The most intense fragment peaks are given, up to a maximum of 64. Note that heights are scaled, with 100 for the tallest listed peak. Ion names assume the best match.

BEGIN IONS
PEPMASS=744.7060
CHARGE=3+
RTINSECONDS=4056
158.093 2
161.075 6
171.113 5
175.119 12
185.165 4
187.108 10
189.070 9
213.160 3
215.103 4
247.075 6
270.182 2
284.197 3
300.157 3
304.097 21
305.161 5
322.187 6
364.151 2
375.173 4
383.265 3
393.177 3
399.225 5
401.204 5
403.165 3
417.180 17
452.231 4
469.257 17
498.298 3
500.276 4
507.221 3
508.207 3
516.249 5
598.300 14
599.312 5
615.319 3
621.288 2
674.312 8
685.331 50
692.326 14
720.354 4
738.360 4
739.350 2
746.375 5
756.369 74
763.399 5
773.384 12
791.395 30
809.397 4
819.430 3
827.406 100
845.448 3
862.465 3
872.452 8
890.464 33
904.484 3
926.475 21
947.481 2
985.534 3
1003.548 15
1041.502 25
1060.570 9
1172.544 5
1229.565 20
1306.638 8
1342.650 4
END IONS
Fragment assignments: 158.093 y1-NH3 | 161.075 int. GM-CO | 171.113 int. IG | 175.119 y1 | 185.165 int. VI-CO | 187.108 int. DV-CO | 189.070 int. GM | 213.160 int. VI | 215.103 int. DV | 247.075 int. MD | 270.182 int. VIG | 284.197 int. K[Propionyl]V | 300.157 int. DK[Propionyl] | 304.097 int. GMD | 305.161 y2-NH3 | 322.187 y2 | 364.151 int. SEF | 383.265 int. K[Propionyl]VV | 393.177 b4 | 399.225 int. DK[Propionyl]V | 401.204 int. TDK[Propionyl] | 403.165 int. GMDV | 417.180 int. IGMD | 452.231 y3-NH3 | 469.257 y3 | 500.276 int. TDK[Propionyl]V | 508.207 b5 | 598.300 y4 | 674.312 b6-H2O | 685.331 y5 | 692.326 b6 | 738.360 y6-H2O | 739.350 y6-NH3 | 756.369 y6 | 763.399 a7 | 773.384 b7-H2O | 791.395 b7 | 809.397 y7-H2O | 827.406 y7 | 862.465 a8 | 872.452 b8-H2O | 890.464 b8 | 926.475 y8 | 985.534 b9-H2O | 1003.548 b9 | 1041.502 y9 | 1060.570 b10 | 1172.544 y10 | 1229.565 y11 | 1306.638 b12 | 1342.650 y12
Possible peptides:
1. AGYTDK[Propionyl]VVIGMDVAASEFFR [90%]
PTMs: propionylation on K6
Backbone bonds with an ion: 16 of 19
Protein: Alpha-enolase (ENO1, P06733)
Organism: Homo sapiens
Neutral mass: 2231.096 Da
Order not shown by the fragments: A1-T4

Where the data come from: Species sampled: Homo sapiens. Sample details: run type: blank. Proteolysis: trypsin. Measured on Q Exactive HF (HCD).